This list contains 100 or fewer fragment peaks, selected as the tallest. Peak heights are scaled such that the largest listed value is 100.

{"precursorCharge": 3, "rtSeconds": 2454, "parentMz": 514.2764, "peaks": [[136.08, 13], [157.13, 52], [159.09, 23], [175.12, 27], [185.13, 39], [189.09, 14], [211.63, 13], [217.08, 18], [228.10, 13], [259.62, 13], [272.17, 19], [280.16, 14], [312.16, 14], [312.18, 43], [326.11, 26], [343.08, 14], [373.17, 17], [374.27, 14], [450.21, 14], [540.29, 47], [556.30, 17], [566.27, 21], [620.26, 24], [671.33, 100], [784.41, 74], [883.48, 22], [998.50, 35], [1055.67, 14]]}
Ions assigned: 175.12 (y1); 312.18 (y2); 540.29 (y4); 671.33 (y5); 784.41 (y6); 883.48 (y7); 998.50 (y8); 556.30 (y9^2); 185.13 (b2); 157.13 (a2); 189.09 (int. TS); 373.17 (int. SGLD)
Peptide: LATSGLDVIMVEHR, almost certain, 99%
Mods: none
Calculated mass: 1539.8079 Da
Precursor mass error: -0.4 ppm
Cleavages seen: 9 of 13
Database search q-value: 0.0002
Observed mass: 1539.807 Da
Order not fixed by the main ion series: L1-A2, T3-G5, V11-E12

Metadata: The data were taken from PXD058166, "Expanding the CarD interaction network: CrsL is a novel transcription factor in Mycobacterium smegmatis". The sample was taken from Mycolicibacterium smegmatis. Sample details: material: cells; genotype: wild type (untagged); time: stationary phase (24 h); medium: Middlebrook 7H9 with 0.2% glycerol and 0.05% Tween 80; extract: anti-FLAG immunoprecipitation eluate. The digestion used trypsin. Run on Orbitrap Fusion Lumos, fragmented with HCD.